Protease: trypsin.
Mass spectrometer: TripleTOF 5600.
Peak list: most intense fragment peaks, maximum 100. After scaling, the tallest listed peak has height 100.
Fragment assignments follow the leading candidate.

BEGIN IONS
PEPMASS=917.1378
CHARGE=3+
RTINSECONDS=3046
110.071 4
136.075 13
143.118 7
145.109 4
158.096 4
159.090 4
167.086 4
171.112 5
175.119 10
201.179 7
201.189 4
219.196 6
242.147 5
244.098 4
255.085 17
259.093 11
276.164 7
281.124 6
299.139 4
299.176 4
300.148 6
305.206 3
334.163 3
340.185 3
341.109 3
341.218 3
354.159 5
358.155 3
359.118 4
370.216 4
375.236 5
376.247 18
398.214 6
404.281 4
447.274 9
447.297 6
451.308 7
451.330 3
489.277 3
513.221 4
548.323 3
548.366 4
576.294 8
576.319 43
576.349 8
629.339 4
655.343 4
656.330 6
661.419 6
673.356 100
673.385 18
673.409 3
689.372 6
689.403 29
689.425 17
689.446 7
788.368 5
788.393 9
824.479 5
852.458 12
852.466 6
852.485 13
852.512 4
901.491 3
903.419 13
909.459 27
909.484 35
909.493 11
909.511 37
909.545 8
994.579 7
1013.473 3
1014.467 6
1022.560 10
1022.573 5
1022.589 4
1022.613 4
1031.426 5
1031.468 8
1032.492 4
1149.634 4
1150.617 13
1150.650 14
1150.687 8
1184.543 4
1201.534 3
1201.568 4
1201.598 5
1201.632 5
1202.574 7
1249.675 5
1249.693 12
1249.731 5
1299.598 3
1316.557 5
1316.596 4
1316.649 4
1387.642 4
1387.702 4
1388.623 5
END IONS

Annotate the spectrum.
y1 +R = 175.12 | y2 +T = 276.16 | y3 +V = 375.24 | y4 +N = 489.28 | y6 +PS = 673.36 | y7 +D = 788.39 | y8 +D = 903.42 | y9 +Q = 1031.47 | y11 +GI = 1201.57 | y12 +D = 1316.60 | y13 +A = 1387.64 | b1 +(itraq8)-A = 376.25 | b3 +AE = 576.32 | b4 +L = 689.40 | b5 +Y = 852.49 | b6 +G = 909.49 | b7 +L = 1022.59 | b8 +Q = 1150.65 | b9 +V = 1249.69 | y6-18 = 655.34 | y6-17 = 656.33 | y9-18 = 1013.47 | y9-17 = 1014.47 | y11-17 = 1184.54 | y12-17 = 1299.60 | a3 = 548.32 | a4 = 661.42 | a5 = 824.48 | a7 = 994.58 | internal-GL-28 = 143.12 | internal-GL = 171.11 | internal-LQ = 242.15 | internal-LQV = 341.22 | internal-QDD = 359.12 | imm Y = 136.08

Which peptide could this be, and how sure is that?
{"(itraq8)-AAELYGLQVLADGIQDDPSNVTR": "confident, 99%"}

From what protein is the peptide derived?
Arogenate dehydratase (Ahy_B08g093950, A0A444Y7L1), residues 284 to 306; the same sequence is also encoded elsewhere (other genes: 1).

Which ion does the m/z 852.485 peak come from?
The peak at m/z 852.485 is the ion b5, which here means the first 5 residues (AAELY), charge 1+.

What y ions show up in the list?
y1, y2, y3, y4, y6, y7, y8, y9, y11, y12 and y13.